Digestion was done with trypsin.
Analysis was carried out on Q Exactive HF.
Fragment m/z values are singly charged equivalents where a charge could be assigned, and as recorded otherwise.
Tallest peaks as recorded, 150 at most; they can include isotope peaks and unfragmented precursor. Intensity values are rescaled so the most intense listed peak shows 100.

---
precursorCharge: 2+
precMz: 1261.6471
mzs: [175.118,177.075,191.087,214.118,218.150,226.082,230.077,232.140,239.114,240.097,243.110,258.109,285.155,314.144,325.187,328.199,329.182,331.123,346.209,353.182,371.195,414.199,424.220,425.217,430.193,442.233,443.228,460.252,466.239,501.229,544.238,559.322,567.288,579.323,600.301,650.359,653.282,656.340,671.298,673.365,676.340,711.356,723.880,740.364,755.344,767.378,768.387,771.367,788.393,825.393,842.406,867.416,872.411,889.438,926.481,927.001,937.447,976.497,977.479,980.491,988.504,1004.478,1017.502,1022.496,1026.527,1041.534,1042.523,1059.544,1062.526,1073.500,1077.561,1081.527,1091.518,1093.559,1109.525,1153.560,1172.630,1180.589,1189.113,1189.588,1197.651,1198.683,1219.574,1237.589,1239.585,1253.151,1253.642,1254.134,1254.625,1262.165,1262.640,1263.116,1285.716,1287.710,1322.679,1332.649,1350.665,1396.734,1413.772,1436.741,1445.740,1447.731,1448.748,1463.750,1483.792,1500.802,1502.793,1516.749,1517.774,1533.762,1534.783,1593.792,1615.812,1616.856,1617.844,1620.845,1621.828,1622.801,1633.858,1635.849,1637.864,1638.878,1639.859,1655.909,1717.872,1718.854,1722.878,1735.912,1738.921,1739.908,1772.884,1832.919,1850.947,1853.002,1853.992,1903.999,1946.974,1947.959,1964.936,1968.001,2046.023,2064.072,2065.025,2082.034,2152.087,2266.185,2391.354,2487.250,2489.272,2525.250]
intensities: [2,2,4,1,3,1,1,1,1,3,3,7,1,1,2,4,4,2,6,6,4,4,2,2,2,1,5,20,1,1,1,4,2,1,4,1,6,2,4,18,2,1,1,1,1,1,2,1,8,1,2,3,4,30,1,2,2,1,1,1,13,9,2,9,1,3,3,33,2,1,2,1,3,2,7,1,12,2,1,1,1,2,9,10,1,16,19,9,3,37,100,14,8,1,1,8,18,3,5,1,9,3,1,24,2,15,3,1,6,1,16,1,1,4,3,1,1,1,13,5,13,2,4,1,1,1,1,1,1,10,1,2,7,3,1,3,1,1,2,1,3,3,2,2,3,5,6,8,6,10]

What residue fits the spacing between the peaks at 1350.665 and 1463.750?
Spacing 113.085 -> leucine or isoleucine (L/I), residue mass 113.084.

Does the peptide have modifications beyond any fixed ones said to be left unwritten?
No.

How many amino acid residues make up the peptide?
23 amino acid residues.

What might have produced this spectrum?
EQLANDLTHSQLIAVTDNVNQAK (secure)

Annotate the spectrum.
214.118 int(NV), 218.150 y2, 230.077 int(ND), 239.114 int(TH), 240.097 b2-18, 243.110 int(NQ), 258.109 b2, 314.144 int(NQA), 328.199 y3-18, 329.182 y3-17, 331.123 int(TDN), 346.209 y3, 353.182 b3-18, 371.195 b3, 414.199 int(LAND), 424.220 b4-18, 430.193 int(VTDN), 442.233 b4, 443.228 y4-17, 460.252 y4, 466.239 int(HSQL), 559.322 y5, 656.340 y6-17, 671.298 b6, 673.365 y6, 771.367 y7-17, 788.393 y7, 867.416 b8-18, 872.411 y8-17, 889.438 y8, 988.504 y9, 1004.478 b9-18, 1022.496 b9, 1041.534 y10-18, 1042.523 y10-17, 1059.544 y10, 1081.527 a10, 1091.518 b10-18, 1109.525 b10, 1172.630 y11, 1219.574 b11-18, 1237.589 b11, 1285.716 y12, 1322.679 a12, 1332.649 b12-18, 1350.665 b12, 1396.734 y13-17, 1413.772 y13, 1445.740 b13-18, 1463.750 b13, 1500.802 y14, 1517.774 b14-17, 1534.783 b14, 1620.845 y15-17, 1633.858 b15, 1637.864 y15, 1638.878 y15 13C, 1717.872 b16-17, 1738.921 y16, 1832.919 b17-17, 2046.023 b19-17, 2152.087 y20

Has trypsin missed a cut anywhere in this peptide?
Missed cleavages: none.

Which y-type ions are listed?
y2, y3, y4, y5, y6, y7, y8, y9, y10, y11, y12, y13, y14, y15, y16 and y20.